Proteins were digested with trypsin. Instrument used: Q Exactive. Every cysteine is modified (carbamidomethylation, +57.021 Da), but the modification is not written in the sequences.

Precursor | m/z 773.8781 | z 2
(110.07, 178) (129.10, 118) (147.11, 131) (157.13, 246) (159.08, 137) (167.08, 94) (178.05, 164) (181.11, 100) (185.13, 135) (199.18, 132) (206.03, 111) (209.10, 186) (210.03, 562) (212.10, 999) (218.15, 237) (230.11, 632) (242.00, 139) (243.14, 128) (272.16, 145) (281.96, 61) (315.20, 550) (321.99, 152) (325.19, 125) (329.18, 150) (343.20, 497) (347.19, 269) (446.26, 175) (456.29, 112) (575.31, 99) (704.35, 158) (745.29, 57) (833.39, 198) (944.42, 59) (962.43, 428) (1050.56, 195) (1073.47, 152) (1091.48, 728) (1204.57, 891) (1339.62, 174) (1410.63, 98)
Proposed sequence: ASAILEEEEEVEAK (confidence 99%)
Modifications: none
Elemental formula: C65H107N15O28
Precursor error: +0.4 ppm
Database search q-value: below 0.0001
Annotated peaks:
(110.07, 178)[?] (129.10, 118)[y1-H2O] (147.11, 131)[y1] (157.13, 246)[int AI-CO] (159.08, 137)[b2] (167.08, 94)[?] (178.05, 164)[?] (181.11, 100)[?] (185.13, 135)[int AI] (199.18, 132)[?] (206.03, 111)[?] (209.10, 186)[?] (210.03, 562)[?] (212.10, 999)[b3-H2O] (218.15, 237)[y2] (230.11, 632)[b3] (242.00, 139)[?] (243.14, 128)[int LE] (272.16, 145)[int SAI] (281.96, 61)[?] (315.20, 550)[a4] (321.99, 152)[?] (325.19, 125)[b4-H2O] (329.18, 150)[y3-H2O] (343.20, 497)[b4] (347.19, 269)[y3] (446.26, 175)[y4] (456.29, 112)[b5] (575.31, 99)[y5] (704.35, 158)[y6] (745.29, 57)[?] (833.39, 198)[y7] (944.42, 59)[y8-H2O] (962.43, 428)[y8] (1050.56, 195)[?] (1073.47, 152)[y9-H2O] (1091.48, 728)[y9] (1204.57, 891)[y10] (1339.62, 174)[?] (1410.63, 98)[?]